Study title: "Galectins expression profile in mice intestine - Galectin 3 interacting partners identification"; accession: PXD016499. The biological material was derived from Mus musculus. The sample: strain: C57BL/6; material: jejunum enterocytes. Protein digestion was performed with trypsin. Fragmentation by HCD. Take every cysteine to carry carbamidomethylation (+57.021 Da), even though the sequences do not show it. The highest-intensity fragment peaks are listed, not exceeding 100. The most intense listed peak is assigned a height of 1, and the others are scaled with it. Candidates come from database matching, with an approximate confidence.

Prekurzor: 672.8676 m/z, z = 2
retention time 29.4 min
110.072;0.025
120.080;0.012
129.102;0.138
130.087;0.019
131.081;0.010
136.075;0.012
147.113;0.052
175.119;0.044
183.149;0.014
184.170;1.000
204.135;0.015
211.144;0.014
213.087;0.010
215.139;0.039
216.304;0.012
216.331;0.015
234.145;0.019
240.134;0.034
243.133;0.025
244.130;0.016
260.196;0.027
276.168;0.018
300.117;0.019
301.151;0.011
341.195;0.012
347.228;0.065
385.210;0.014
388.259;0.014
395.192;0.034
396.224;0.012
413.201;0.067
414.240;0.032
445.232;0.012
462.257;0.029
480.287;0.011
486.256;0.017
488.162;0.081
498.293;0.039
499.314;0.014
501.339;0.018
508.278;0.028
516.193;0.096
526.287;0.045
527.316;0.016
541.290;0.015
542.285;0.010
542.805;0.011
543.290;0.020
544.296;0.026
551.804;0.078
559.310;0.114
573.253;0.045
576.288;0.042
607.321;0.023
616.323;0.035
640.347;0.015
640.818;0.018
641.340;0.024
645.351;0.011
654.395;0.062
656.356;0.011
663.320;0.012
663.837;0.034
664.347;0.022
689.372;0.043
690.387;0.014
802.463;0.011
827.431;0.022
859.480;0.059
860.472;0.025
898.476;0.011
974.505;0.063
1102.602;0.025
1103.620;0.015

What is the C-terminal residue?
That is arginine (R).

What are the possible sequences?
#1 IEKDGLLYHTR (0.99)

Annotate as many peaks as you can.
110.072,H immonium
136.075,Y immonium
175.119,y1
215.139,a2
243.133,b2
276.168,y2
301.151,internal KDG
486.256,b4
526.287,b9-H2O(2+)
542.805,y9-H2O(2+)
543.290,y9-NH3(2+)
551.804,y9(2+)
576.288,y4
607.321,y10-H2O(2+)
616.323,y10(2+)
656.356,b6
664.347,p-NH3(2+)
689.372,y5
802.463,y6
859.480,y7
974.505,y8
1102.602,y9